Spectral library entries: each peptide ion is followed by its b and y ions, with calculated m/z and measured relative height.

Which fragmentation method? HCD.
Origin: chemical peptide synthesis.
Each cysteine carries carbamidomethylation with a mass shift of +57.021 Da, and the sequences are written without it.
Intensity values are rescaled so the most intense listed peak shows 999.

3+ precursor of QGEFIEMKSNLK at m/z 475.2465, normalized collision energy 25
mass:147.113, intensity:130, ion:y1+
mass:186.087, intensity:30, ion:b2+
mass:260.197, intensity:20, ion:y2+
mass:295.187, intensity:50, ion:y5++
mass:315.130, intensity:20, ion:b3+
mass:360.707, intensity:440, ion:y6++
mass:374.240, intensity:20, ion:y3+
mass:425.229, intensity:659, ion:y7++
mass:461.272, intensity:240, ion:y4+
mass:462.198, intensity:20, ion:b4+
mass:481.771, intensity:999, ion:y8++
mass:555.305, intensity:909, ion:y9++
mass:575.282, intensity:20, ion:b5+
mass:589.367, intensity:170, ion:y5+
mass:619.826, intensity:200, ion:y10++
mass:639.313, intensity:40, ion:b11++
mass:648.337, intensity:310, ion:y11++
mass:720.407, intensity:190, ion:y6+
mass:849.450, intensity:200, ion:y7+
mass:962.534, intensity:20, ion:y8+

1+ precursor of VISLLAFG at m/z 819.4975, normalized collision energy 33
mass:213.160, intensity:624, ion:b2+
mass:223.108, intensity:337, ion:y2+
mass:294.145, intensity:75, ion:y3+
mass:300.192, intensity:986, ion:b3+
mass:407.229, intensity:75, ion:y4+
mass:413.276, intensity:999, ion:b4+
mass:526.360, intensity:237, ion:b5+
mass:597.397, intensity:237, ion:b6+
mass:744.465, intensity:50, ion:b7+

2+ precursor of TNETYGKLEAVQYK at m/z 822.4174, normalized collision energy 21
mass:147.113, intensity:300, ion:y1+
mass:216.098, intensity:340, ion:b2+
mass:310.176, intensity:879, ion:y2+
mass:345.140, intensity:500, ion:b3+
mass:438.235, intensity:949, ion:y3+
mass:446.188, intensity:470, ion:b4+
mass:537.303, intensity:210, ion:y4+
mass:599.827, intensity:120, ion:y10++
mass:603.804, intensity:160, ion:b11++
mass:608.340, intensity:719, ion:y5+
mass:609.251, intensity:230, ion:b5+
mass:650.351, intensity:579, ion:y11++
mass:666.273, intensity:130, ion:b6+
mass:667.833, intensity:320, ion:b12++
mass:714.872, intensity:869, ion:y12++
mass:737.383, intensity:490, ion:y6+
mass:749.365, intensity:360, ion:b13++
mass:771.894, intensity:370, ion:y13++
mass:794.368, intensity:330, ion:b7+
mass:850.467, intensity:889, ion:y7+
mass:907.452, intensity:290, ion:b8+
mass:978.562, intensity:150, ion:y8+
mass:1035.583, intensity:999, ion:y9+
mass:1036.495, intensity:490, ion:b9+
mass:1107.532, intensity:250, ion:b10+
mass:1198.647, intensity:529, ion:y10+
mass:1206.600, intensity:589, ion:b11+
mass:1299.694, intensity:320, ion:y11+
mass:1334.659, intensity:599, ion:b12+
mass:1428.737, intensity:150, ion:y12+

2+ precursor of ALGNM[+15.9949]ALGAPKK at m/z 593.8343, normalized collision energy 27
mass:147.113, intensity:130, ion:y1+
mass:185.128, intensity:300, ion:b2+
mass:242.150, intensity:60, ion:b3+
mass:275.208, intensity:30, ion:y2+
mass:356.193, intensity:50, ion:b4+
mass:372.261, intensity:529, ion:y3+
mass:416.241, intensity:40, ion:y8++
mass:443.298, intensity:80, ion:y4+
mass:473.263, intensity:150, ion:y9++
mass:500.319, intensity:400, ion:y5+
mass:501.774, intensity:999, ion:y10++
mass:503.228, intensity:90, ion:b5+
mass:558.316, intensity:390, ion:y11++
mass:574.265, intensity:60, ion:b6+
mass:613.403, intensity:210, ion:y6+
mass:684.440, intensity:250, ion:y7+
mass:687.349, intensity:40, ion:b7+
mass:744.371, intensity:30, ion:b8+
mass:815.408, intensity:90, ion:b9+
mass:831.476, intensity:100, ion:y8+
mass:945.519, intensity:50, ion:y9+
mass:1002.540, intensity:420, ion:y10+
mass:1040.556, intensity:20, ion:b11+

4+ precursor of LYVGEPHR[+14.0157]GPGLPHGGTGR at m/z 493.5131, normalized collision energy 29
mass:277.155, intensity:240, ion:b2+
mass:292.649, intensity:40, ion:y6++
mass:341.175, intensity:150, ion:y7++
mass:447.231, intensity:110, ion:y5+
mass:470.588, intensity:350, ion:y14+++
mass:513.603, intensity:30, ion:y15+++
mass:532.610, intensity:519, ion:y16+++
mass:565.633, intensity:999, ion:y17+++
mass:584.290, intensity:50, ion:y6+
mass:588.323, intensity:30, ion:y12++
mass:619.987, intensity:230, ion:y18+++
mass:656.853, intensity:30, ion:y13++
mass:681.343, intensity:110, ion:y7+
mass:705.379, intensity:280, ion:y14++
mass:769.900, intensity:20, ion:y15++
mass:798.411, intensity:190, ion:y16++
mass:847.945, intensity:20, ion:y17++

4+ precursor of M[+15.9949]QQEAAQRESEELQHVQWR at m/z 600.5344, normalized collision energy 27
mass:175.119, intensity:36, ion:y1+
mass:276.101, intensity:250, ion:b2+
mass:361.198, intensity:18, ion:y2+
mass:363.196, intensity:161, ion:y5++
mass:404.160, intensity:71, ion:b3+
mass:427.225, intensity:18, ion:y6++
mass:483.767, intensity:54, ion:y7++
mass:489.257, intensity:178, ion:y3+
mass:532.934, intensity:36, ion:y12+++
mass:533.202, intensity:18, ion:b4+
mass:548.288, intensity:54, ion:y8++
mass:575.620, intensity:143, ion:y13+++
mass:588.325, intensity:214, ion:y4+
mass:599.299, intensity:321, ion:y14+++
mass:604.604, intensity:71, ion:b15+++
mass:612.810, intensity:18, ion:y9++
mass:622.978, intensity:410, ion:y15+++
mass:637.627, intensity:36, ion:b16+++
mass:652.780, intensity:18, ion:b11++
mass:656.326, intensity:36, ion:y10++
mass:665.993, intensity:678, ion:y16+++
mass:680.313, intensity:18, ion:b17+++
mass:708.679, intensity:999, ion:y17+++
mass:717.302, intensity:125, ion:b12++
mass:720.847, intensity:36, ion:y11++
mass:725.384, intensity:196, ion:y5+
mass:751.365, intensity:143, ion:y18+++
mass:773.844, intensity:36, ion:b13++
mass:837.873, intensity:36, ion:b14++
mass:853.443, intensity:36, ion:y6+
mass:933.964, intensity:18, ion:y15++

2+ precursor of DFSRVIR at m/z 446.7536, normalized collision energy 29
mass:175.119, intensity:230, ion:y1+
mass:263.103, intensity:50, ion:b2+
mass:272.190, intensity:20, ion:y4++
mass:288.203, intensity:30, ion:y2+
mass:315.706, intensity:40, ion:y5++
mass:387.271, intensity:70, ion:y3+
mass:389.240, intensity:999, ion:y6++
mass:506.236, intensity:50, ion:b4+
mass:605.304, intensity:60, ion:b5+
mass:718.388, intensity:90, ion:b6+

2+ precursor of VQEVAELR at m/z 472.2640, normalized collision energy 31
mass:175.119, intensity:70, ion:y1+
mass:228.134, intensity:250, ion:b2+
mass:288.203, intensity:200, ion:y2+
mass:294.179, intensity:20, ion:y5++
mass:357.177, intensity:90, ion:b3+
mass:417.246, intensity:60, ion:y3+
mass:488.283, intensity:250, ion:y4+
mass:587.351, intensity:300, ion:y5+
mass:716.394, intensity:999, ion:y6+
mass:844.452, intensity:110, ion:y7+

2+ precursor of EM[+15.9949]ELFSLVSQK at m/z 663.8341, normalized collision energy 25
mass:147.113, intensity:120, ion:y1+
mass:275.171, intensity:70, ion:y2+
mass:277.085, intensity:200, ion:b2+
mass:362.203, intensity:649, ion:y3+
mass:406.128, intensity:120, ion:b3+
mass:461.272, intensity:549, ion:y4+
mass:519.212, intensity:80, ion:b4+
mass:574.356, intensity:190, ion:y5+
mass:599.313, intensity:80, ion:y10++
mass:661.388, intensity:849, ion:y6+
mass:666.280, intensity:50, ion:b5+
mass:808.456, intensity:999, ion:y7+
mass:866.396, intensity:50, ion:b7+
mass:921.540, intensity:300, ion:y8+
mass:965.465, intensity:60, ion:b8+
mass:1050.583, intensity:519, ion:y9+
mass:1180.555, intensity:10, ion:b10+